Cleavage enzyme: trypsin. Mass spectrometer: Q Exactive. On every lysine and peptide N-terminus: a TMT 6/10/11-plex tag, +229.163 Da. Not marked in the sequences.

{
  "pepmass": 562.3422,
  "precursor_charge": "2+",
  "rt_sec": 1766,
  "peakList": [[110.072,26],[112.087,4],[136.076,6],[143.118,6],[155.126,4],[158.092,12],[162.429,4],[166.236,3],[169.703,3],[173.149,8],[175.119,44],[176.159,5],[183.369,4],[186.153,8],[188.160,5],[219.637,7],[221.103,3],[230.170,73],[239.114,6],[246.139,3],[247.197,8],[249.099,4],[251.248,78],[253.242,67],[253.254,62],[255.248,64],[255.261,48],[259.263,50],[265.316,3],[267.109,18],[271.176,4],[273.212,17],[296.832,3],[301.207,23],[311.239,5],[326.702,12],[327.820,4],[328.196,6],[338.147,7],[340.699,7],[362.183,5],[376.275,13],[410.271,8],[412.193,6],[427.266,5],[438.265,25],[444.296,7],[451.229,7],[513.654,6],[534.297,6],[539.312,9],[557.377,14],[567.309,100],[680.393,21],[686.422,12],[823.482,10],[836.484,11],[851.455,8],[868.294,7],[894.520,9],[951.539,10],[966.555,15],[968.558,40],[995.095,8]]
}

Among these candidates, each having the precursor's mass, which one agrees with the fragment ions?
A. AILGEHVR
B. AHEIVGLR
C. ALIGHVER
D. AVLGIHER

Option B, AHEIVGLR.

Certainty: 99%
Interpreted peaks:
175.119 y1 +R
444.296 y4 +VGL
557.377 y5 +I
686.422 y6 +E
823.482 y7 +H
301.207 b1 +A
438.265 b2 +H
567.309 b3 +E
680.393 b4 +I
340.699 b4++
836.484 b6 +VG
158.092 y1-NH3
271.176 y2-NH3
328.196 y3-NH3
427.266 y4-NH3
273.212 a1
410.271 a2
539.312 a3
110.072 imm. H
112.087 imm. R-NH3
230.170 intact tag